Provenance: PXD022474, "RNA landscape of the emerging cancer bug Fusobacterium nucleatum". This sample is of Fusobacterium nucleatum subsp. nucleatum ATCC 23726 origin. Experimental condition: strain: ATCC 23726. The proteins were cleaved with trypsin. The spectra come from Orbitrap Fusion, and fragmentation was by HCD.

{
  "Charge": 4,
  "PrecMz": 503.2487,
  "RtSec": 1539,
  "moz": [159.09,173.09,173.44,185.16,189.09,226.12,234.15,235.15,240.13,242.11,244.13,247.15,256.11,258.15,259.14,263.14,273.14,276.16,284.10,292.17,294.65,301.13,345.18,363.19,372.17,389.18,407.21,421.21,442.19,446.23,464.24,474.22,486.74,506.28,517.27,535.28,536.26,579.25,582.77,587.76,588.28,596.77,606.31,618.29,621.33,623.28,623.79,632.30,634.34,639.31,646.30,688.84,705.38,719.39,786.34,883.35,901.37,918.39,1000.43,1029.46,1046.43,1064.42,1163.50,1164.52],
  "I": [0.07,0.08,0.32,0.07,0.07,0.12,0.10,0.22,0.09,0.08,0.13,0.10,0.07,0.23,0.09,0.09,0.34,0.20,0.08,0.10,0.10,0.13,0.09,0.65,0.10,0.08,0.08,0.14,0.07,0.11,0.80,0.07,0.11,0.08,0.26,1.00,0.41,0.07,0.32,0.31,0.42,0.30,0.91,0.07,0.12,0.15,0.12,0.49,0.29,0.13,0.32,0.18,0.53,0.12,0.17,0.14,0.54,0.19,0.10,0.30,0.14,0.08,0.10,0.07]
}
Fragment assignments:
y5	535.28
y6	606.31
y4	464.24
y3	363.19
b7	901.37
b10²⁺	646.30
b9-H2O²⁺	587.76
b8	1029.46
b9²⁺	596.77
y5-H2O	517.27
y2-H2O	258.15
int YV-CO	235.15
y2	276.16
b6	786.34
b5	623.28
b7-H2O	883.35
b3	421.21
int DK	244.13
y7	719.39
y4-H2O	446.23
y6-H2O²⁺	294.65
b2	292.17
y5-H2O²⁺	259.14
int YV	263.14
y3-H2O	345.18
y3-H2O²⁺	173.09
int TS	189.09
Call: KYEDSYDKYVLAATSEK [near certain, 99%]
Modifications: none
Precursor error: +1.4 ppm
Explained intensity: 56%
Backbone bonds with an ion: 13 of 16
Taxon: Fusobacterium nucleatum
Measured neutral mass: 2008.966 Da
Residues whose order the peaks leave open: K1-Y2, D4-S5, E16-K17